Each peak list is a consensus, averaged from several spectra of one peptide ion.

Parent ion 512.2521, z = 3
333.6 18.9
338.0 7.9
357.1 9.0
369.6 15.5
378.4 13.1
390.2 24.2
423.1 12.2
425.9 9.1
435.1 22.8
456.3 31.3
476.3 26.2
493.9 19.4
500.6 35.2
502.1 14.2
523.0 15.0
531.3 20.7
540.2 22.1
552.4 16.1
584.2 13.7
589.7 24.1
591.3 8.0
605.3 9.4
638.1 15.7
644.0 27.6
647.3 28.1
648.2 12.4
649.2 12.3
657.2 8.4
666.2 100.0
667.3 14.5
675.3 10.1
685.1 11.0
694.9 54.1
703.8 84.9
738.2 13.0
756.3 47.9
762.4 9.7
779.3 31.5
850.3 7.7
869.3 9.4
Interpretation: GALDVGATAINEEM[Oxidation]K (prob. 0.99)
Mods: oxidation on M14 | Elemental formula: C63H107N17O25S | Calculated mass: 1533.7345 Da | Share of listed intensity explained: 66% | Organism: Escherichia coli | Stretches of unproven order: G1-A2, G6-A7, N11-E12, E13-M14
Fragment ions: 333.6 -> y5²⁺, 357.1 -> b4, 369.6 -> b9-H2O²⁺, 390.2 -> y6²⁺, 423.1 -> y3, 425.9 -> y7²⁺, 435.1 -> b10²⁺, 456.3 -> b5, 476.3 -> y8²⁺, 540.2 -> y10²⁺, 584.2 -> b7, 589.7 -> y11²⁺, 647.3 -> y12²⁺, 666.2 -> y5, 694.9 -> b14²⁺, 703.8 -> y13²⁺, 756.3 -> b9, 779.3 -> y6, 850.3 -> y7

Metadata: organism=Escherichia coli. Peptide fragmentation: CID. Low-resolution MS/MS; allow 0.5 m/z on fragment masses.